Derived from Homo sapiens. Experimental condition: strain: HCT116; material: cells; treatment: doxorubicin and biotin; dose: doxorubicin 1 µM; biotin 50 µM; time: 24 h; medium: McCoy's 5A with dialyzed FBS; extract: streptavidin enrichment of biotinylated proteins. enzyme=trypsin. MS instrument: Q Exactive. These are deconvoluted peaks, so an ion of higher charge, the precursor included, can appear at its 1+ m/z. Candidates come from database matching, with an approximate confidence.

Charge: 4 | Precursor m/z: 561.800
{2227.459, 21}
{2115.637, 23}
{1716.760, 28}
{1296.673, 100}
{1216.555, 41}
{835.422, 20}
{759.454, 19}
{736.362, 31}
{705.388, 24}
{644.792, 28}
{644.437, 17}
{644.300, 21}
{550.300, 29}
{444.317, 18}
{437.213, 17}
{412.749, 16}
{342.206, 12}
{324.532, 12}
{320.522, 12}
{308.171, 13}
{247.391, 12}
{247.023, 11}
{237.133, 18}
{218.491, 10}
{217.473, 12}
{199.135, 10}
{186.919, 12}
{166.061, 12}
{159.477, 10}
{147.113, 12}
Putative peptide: VHAELADVLTEAVVDSILAIK, carrying a calcium ion in place of two protons (+37.947 Da) at an undetermined site
Posterior probability: 90%
Protein match: T-complex protein 1 subunit zeta (CCT6A, P40227)
Fragment matches:
1296.673  y12
1216.555  b11
736.362  b7
550.300  b5
705.388  y13^2
644.300  b12^2
835.422  b8
759.454  y7
237.133  b2
444.317  y4
644.437  y6
437.213  b4
308.171  b3
147.113  y1